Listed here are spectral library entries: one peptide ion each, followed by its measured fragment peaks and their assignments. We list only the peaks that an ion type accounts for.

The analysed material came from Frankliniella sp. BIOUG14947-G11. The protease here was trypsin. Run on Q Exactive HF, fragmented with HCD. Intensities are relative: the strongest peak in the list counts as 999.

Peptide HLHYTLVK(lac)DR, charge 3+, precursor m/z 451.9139
110.072 241 H immonium
112.087 61 R-NH3 immonium
136.076 811 Y immonium
175.119 308 y1
251.150 159 b2
276.140 120 b4++
290.145 76 y2
295.170 85 y4++
314.207 100 int(TLV)
317.658 445 b5-H2O++
326.664 577 b5++
370.198 523 b3-H2O
374.200 110 b6-H2O++
383.205 64 b6++
388.209 267 b3
445.910 104 precursor-H2O+++
490.262 758 y3
589.328 999 y4
634.308 126 b5-H2O
652.320 92 b5
702.414 583 y5
765.402 65 b6
803.460 230 y6
Certainty: highly likely

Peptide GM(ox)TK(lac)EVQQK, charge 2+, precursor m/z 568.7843
129.103 798 y1-H2O
130.087 401 y1-NH3
141.066 237 b2-CH4SO
147.113 833 y1
205.064 544 b2
258.146 385 y2-NH3
275.172 321 y2
386.204 236 y3-NH3
457.752 274 y7-H2O++
502.299 299 y4
536.784 273 precursor-CH4SO++
540.277 267 y8++
559.783 323 precursor-H2O++
631.342 632 y5
831.459 717 y6
932.504 999 y7
Certainty: highly likely

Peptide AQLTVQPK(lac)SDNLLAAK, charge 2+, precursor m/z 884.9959
129.102 30 y1-H2O
130.086 20 y1-NH3
147.113 38 y1
183.076 74 b2-NH3
200.103 420 b2
201.123 38 y2-NH3
215.138 65 int(LT)
218.150 55 y2
228.134 58 int(VQ)
242.149 22 int(QL)
289.186 80 y3
298.176 19 int(PK(lac))
313.186 154 b3
325.187 42 int(VQP)
329.181 40 int(TVQ)
396.223 211 b4-H2O
402.269 42 y4
414.234 124 b4
442.265 39 int(QLTV)
485.307 31 a5
495.292 235 b5-H2O
513.302 83 b5
564.816 91 y10++
619.839 75 y11-H2O++
623.349 64 b6-H2O
624.340 24 b6-NH3
629.396 53 y6
641.360 54 b6
727.360 41 int(PK(lac)SDNL)
744.423 19 y7
831.455 91 y8
1031.572 31 y9
1110.603 21 y10-H2O
1128.623 999 y10
1238.672 71 y11-H2O
1239.655 297 y11-NH3
1256.681 203 y11
1355.749 122 y12
1456.796 115 y13
1569.879 45 y14
Certainty: highly likely

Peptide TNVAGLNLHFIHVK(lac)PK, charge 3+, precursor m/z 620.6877
110.071 66 H immonium
120.081 35 F immonium
129.066 111 int(AG)
129.102 106 y1-H2O
143.118 64 int(VA-CO)
147.113 48 y1
171.113 42 int(VA)
188.103 51 a2
198.087 41 b2-H2O
199.071 75 b2-NH3
216.098 999 b2
226.155 83 y2-H2O
244.165 390 y2
285.155 42 int(NVA)
298.139 53 b3-NH3
315.165 196 b3
356.193 41 int(AGLN)
369.177 37 b4-NH3
444.281 137 y3
539.315 96 y8++
543.349 50 y4
652.876 83 y10++
680.407 105 y5
709.417 48 y11++
737.929 490 y12++
764.934 45 y13-NH3++
773.447 673 y13++
793.492 88 y6
822.982 350 y14++
940.560 157 y7
1077.619 168 y8
Certainty: highly likely

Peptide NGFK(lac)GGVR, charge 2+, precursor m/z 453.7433
120.081 999 F immonium
144.076 32 a2
172.071 53 b2
175.119 82 y1
294.676 40 y5++
302.114 16 b3-NH3
319.140 35 b3
331.209 18 y3
368.210 28 y6++
388.230 225 y4
588.345 194 y5
735.410 58 y6
792.436 28 y7
Certainty: highly likely